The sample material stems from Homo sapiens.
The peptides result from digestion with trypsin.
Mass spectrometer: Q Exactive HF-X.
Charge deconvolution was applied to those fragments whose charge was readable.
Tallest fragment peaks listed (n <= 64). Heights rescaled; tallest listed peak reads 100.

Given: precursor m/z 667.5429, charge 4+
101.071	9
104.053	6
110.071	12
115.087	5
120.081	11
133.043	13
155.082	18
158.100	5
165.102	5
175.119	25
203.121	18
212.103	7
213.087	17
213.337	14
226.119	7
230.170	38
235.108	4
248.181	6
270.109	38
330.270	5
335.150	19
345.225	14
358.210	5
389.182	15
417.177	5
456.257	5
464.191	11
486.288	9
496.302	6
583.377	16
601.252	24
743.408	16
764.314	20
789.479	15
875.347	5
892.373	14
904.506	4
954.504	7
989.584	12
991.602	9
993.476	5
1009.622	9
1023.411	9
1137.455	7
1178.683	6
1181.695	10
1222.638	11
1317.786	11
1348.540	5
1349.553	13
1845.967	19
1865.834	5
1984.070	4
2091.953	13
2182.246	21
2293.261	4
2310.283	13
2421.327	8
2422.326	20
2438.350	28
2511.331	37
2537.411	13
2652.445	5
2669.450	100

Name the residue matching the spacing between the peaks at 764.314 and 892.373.
It works out to 128.059, which fits glutamine (Q) (residue mass 128.059).

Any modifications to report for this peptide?
Yes, this peptide has carbamidomethylation on C5, a TMT 6/10/11-plex tag on K8, carbamidomethylation on C9 and carbamidomethylation on C18.

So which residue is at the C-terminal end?
Arginine [R].

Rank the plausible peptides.
GPDFC(cam)PQK(tmt)C(cam)PNNMQYHEC(cam)R (99%)

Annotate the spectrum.
* 175.119 = y1
* 335.150 = y2
* 464.191 = y3
* 601.252 = y4
* 764.314 = y5
* 892.373 = y6
* 1023.411 = y7
* 1137.455 = y8
* 1348.540 = y10
* 1865.834 = y12
* 155.082 = b2
* 270.109 = b3
* 417.177 = b4
* 875.347 = y6-NH3
* 389.182 = a4
* 583.377 = int. PQK(tmt)
* 743.408 = int. C(cam)PQK(tmt)
* 954.504 = int. PQK(tmt)C(cam)PN
* 101.071 = Imm-Q
* 104.053 = Imm-M
* 110.071 = Imm-H
* 120.081 = Imm-F
* 133.043 = Imm-C(cam)
* 230.170 = tag ion

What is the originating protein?
Mucin-5AC (MUC5AC, P98088), residues 330 to 348.

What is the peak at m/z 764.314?
m/z 764.314: y5, the last 5 residues (YHECR), charge 1+.

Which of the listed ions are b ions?
b2, b3 and b4.

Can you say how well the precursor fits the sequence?
By calculation the m/z is 667.5435, which means an error of -0.9 ppm.